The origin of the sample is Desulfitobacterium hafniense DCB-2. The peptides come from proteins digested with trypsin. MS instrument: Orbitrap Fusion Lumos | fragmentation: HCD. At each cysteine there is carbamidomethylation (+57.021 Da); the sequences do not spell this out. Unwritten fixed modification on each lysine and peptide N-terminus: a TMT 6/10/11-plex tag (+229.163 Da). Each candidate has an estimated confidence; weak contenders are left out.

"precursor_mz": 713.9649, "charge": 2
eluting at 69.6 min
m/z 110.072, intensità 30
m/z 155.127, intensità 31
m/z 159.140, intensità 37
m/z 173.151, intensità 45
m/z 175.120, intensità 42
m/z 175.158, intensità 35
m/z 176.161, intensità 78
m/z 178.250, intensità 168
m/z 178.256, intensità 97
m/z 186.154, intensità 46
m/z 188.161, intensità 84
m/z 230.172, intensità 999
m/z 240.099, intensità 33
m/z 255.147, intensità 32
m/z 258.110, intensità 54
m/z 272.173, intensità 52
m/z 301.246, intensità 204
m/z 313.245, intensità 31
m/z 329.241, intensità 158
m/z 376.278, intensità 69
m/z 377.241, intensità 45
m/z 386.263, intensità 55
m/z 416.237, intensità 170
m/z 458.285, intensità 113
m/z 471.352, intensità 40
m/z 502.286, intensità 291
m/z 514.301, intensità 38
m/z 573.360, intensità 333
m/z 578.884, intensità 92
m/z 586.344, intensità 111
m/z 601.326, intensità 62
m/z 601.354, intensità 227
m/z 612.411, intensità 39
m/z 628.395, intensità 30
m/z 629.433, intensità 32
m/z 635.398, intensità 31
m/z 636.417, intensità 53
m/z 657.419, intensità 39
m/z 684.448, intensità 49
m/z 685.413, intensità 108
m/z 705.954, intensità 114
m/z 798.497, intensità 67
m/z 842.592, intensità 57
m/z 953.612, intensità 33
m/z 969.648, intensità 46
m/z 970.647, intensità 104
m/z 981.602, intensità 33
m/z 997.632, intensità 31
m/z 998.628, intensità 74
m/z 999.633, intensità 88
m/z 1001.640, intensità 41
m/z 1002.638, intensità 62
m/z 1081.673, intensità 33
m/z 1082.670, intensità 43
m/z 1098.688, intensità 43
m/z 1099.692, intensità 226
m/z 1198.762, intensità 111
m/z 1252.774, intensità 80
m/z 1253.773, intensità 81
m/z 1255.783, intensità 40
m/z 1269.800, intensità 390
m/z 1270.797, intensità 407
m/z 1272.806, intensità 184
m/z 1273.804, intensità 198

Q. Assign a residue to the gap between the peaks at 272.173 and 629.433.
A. The residue matching the gap of 357.260 is lysine (K) with a TMT 6/10/11-plex tag, residue mass 357.258.

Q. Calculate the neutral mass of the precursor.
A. M = (m/z − 1.00728) × 2 = 1425.915 Da.

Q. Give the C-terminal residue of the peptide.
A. That is arginine (R).

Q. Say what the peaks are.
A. tag ion 230.172, a1 301.246, b1 329.241, b2 458.285, b3 586.344, b4 685.413, b5 798.497, y2 272.173, y6 969.648, y7 1098.688, y7-NH3 isotope 1082.670, y1 175.120, y3-NH3 612.411, a4 657.419, y7-NH3 1081.673, y2-NH3 255.147, y3 629.433

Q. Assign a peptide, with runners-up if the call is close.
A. VEQVLKPR (very high, 99%)

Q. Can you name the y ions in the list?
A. y1, y2, y3, y6 and y7.

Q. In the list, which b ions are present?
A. b1, b2, b3, b4 and b5.

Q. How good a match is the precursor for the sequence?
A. +5.5 ppm, based on a calculated m/z of 713.9609.

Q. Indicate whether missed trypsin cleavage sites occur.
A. None.